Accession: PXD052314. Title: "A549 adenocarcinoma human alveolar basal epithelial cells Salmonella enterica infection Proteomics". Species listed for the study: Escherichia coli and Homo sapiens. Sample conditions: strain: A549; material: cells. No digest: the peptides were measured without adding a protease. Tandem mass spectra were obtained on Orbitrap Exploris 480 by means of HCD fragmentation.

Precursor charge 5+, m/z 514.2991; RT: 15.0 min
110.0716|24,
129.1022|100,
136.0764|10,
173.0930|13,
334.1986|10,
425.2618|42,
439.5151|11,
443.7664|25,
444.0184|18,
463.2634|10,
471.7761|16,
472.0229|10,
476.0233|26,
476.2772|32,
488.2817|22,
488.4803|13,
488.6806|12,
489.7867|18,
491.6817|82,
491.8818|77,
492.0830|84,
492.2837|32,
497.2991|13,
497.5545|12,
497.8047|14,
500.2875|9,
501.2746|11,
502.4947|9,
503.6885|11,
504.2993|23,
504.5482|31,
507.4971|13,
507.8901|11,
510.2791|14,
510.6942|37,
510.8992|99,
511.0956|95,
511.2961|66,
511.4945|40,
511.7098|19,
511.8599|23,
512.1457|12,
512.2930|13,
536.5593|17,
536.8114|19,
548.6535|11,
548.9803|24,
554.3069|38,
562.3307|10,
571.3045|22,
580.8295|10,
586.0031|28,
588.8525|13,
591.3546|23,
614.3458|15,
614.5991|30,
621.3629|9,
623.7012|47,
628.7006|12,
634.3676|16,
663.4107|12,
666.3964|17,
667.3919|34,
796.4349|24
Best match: SQRQAKIQRYKQKKELEHRL 90%
Modified residues: none; Explained intensity: 41%; Protein match: Immunoglobulin-binding protein 1 (IGBP1, P78318); Location: 153-172; Stretches of unproven order: S1-A5, Q8-K11, Q12-K13, H18-L20
Peak assignments: imm(H) 110.0716 | imm(Y) 136.0764 | y5^2+ 334.1986 | y3 425.2618 | b11^3+ 463.2634 | parent-H2O^5+ 510.6942 | parent-NH3^5+ 510.8992 | parent-NH3^5+ 13C 511.0956 | parent-NH3^5+ 13C2 511.2961 | parent-NH3^5+ 13C3 511.4945 | b13^3+ 548.6535 | y4 554.3069 | b5 571.3045 | y13^3+ 586.0031 | b14^3+ 591.3546 | y14^3+ 623.7012 | b15^3+ 634.3676 | y15^3+ 666.3964 | y5 667.3919 | y6 796.4349